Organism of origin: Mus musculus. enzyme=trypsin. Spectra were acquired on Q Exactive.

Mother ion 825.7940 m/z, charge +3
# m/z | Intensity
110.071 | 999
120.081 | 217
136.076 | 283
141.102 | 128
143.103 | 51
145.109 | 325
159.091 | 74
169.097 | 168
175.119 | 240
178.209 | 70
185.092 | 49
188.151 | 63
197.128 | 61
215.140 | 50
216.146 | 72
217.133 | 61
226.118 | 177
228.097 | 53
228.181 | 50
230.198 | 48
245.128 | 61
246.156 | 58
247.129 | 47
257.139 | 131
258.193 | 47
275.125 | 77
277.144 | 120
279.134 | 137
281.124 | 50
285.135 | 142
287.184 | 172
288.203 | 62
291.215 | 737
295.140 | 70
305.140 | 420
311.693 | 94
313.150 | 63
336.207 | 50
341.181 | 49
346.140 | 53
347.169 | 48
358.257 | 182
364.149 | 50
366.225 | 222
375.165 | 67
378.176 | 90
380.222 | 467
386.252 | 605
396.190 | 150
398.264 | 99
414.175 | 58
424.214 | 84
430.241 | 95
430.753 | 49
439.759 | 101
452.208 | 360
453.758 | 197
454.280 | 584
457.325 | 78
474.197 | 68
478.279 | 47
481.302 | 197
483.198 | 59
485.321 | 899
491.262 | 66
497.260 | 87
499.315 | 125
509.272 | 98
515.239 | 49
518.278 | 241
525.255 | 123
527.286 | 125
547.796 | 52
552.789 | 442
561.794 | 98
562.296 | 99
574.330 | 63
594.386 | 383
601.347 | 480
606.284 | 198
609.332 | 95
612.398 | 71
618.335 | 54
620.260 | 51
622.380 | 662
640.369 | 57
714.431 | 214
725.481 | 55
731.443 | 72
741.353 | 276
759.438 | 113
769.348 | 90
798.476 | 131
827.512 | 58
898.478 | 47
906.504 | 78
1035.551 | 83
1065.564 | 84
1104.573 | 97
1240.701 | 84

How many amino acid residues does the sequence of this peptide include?
Peptide length = 20 residues.

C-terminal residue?
Lysine, symbol K.

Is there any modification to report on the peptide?
Reportable modification: yes; an iTRAQ 4-plex tag on the N-terminus and an iTRAQ 4-plex tag on K20.

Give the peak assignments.
110.071 [immonium H]; 120.081 [immonium F]; 136.076 [immonium Y]; 141.102 [internal PA-28]; 145.109 [tag ion]; 169.097 [internal PA]; 188.151 [a1]; 197.128 [internal TL-18]; 215.140 [internal TL]; 216.146 [b1]; 226.118 [internal PAG]; 247.129 [internal HH-28]; 257.139 [internal HF-28]; 275.125 [internal HH]; 285.135 [internal HF]; 287.184 [b2]; 291.215 [y1]; 311.693 [b5^2+]; 313.150 [internal PAGS]; 346.140 [internal FES-18]; 358.257 [a3]; 364.149 [internal FES]; 380.222 [b6^2+]; 386.252 [b3]; 414.175 [internal HFE]; 453.758 [b7^2+]; 454.280 [y2]; 457.325 [a4]; 485.321 [b4]; 509.272 [b8-18^2+]; 518.278 [b8^2+]; 527.286 [internal PAGSTL]; 552.789 [b9-18^2+]; 561.794 [b9^2+]; 562.296 [b9^2+ 13C]; 594.386 [a5]; 601.347 [y3]; 609.332 [b10-18^2+]; 618.335 [b10^2+]; 622.380 [b5]; 714.431 [y4]; 731.443 [a6]; 759.438 [b6]; 827.512 [y5]; 906.504 [b7]; 1035.551 [b8]; 1104.573 [b9-18]; 1240.701 [y10]

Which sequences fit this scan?
[iTRAQ4plex]-AAVVHHFESLPAGSTLIFYK[iTRAQ4plex] [very high, 99%]

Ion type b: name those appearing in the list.
b1, b2, b3, b4, b5, b6, b7, b8, b9 and b10.

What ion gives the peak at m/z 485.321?
The peak at m/z 485.321 is assigned to b4, which represents the first 4 residues (AAVV), charge 1+.

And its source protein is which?
Torsin-1A-interacting protein 2 (Tor1aip2, Q8BYU6), residues 393 to 412.